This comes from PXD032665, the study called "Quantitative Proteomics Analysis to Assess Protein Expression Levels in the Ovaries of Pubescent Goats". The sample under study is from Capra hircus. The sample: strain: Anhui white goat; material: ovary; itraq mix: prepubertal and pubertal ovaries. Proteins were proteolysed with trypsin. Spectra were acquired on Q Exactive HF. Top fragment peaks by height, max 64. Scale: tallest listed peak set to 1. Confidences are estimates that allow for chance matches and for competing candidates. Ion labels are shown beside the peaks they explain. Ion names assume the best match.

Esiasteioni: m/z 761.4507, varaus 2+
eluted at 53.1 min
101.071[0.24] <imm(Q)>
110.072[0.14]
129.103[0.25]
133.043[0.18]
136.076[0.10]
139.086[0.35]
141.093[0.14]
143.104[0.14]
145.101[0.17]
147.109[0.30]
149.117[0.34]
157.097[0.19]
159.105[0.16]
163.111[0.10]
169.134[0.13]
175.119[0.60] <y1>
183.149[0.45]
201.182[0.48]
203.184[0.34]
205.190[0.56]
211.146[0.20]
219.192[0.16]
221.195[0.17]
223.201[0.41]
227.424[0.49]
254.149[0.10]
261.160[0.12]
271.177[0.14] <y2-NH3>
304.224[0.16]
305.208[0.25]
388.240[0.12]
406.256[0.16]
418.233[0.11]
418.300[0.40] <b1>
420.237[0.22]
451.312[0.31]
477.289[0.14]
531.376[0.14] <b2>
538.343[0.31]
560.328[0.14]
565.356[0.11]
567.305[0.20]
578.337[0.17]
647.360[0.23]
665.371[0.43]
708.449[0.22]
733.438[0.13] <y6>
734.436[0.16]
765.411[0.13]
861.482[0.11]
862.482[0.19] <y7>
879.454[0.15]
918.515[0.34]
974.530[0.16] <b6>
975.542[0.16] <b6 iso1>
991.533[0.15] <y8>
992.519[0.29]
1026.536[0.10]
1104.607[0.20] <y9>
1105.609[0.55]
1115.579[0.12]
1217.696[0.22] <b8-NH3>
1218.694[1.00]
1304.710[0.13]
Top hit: (itraq8)-LLEEQGIFLR
P(correct): 99%
Modified residues: an iTRAQ 8-plex tag on the N-terminus; Error: -0.1 ppm; Matched intensity: 18%; Backbone bonds with an ion: 6 of 9; Precursor neutral mass: 1520.887 Da; Residues whose order the peaks leave open: Q5-G6, I7-L9